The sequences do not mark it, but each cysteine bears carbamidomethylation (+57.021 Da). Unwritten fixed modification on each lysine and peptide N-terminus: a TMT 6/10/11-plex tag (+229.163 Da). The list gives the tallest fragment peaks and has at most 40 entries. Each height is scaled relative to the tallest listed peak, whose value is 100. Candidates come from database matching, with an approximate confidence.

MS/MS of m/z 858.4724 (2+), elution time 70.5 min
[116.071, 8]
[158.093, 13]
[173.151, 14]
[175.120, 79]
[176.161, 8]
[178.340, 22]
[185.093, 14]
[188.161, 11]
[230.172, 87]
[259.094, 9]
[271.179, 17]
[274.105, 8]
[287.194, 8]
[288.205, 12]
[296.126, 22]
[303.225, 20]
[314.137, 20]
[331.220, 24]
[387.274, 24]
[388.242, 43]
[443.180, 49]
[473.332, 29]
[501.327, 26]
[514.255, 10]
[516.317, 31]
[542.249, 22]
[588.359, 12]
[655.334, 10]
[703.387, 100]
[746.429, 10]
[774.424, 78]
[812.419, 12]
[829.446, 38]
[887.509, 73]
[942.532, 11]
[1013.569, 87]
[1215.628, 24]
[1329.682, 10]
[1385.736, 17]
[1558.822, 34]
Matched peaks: 175.120 [y1 +R], 288.205 [y2 +L], 387.274 [y3 +V], 516.317 [y4 +E], 829.446 [y7 +PSE], 942.532 [y8 +L], 1013.569 [y9 +A], 1215.628 [y11 +SD], 1385.736 [y13 +GI], 331.220 [b1 +T], 388.242 [b2 +G], 501.327 [b3 +I], 588.359 [b4 +S], 703.387 [b5 +D], 774.424 [b6 +A], 887.509 [b7 +L], 1329.682 [b11], 158.093 [y1-NH3], 271.179 [y2-NH3], 812.419 [y7-NH3], 303.225 [a1], 473.332 [a3], 746.429 [a6], 185.093 [int. PS], 259.094 [int. EE], 274.105 [int. SDA], 296.126 [int. PSE-H2O], 314.137 [int. PSE], 443.180 [int. PSEE], 542.249 [int. PSEEV], 655.334 [int. PSEEVL], 230.172 [tag ion]
Suggested sequence: TGISDALPSEEVLR
Confidence: secure
Elemental formula: C71[13C]4H127N18[15N]O26
Error: -0.1 ppm
Cleavages seen: 11 of 13
Protein match: Receptor-type tyrosine-protein phosphatase R (PTPRR, Q15256)
Residues: 174-187
Protein's organism: Homo sapiens
Neutral mass: 1714.930 Da
Order not fixed by the main ion series: P8-E10

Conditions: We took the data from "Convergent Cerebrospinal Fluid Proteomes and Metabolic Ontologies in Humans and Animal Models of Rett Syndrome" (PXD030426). The study covers Homo sapiens and Rattus norvegicus. Enzyme: trypsin. Acquired on Orbitrap Fusion Lumos with HCD.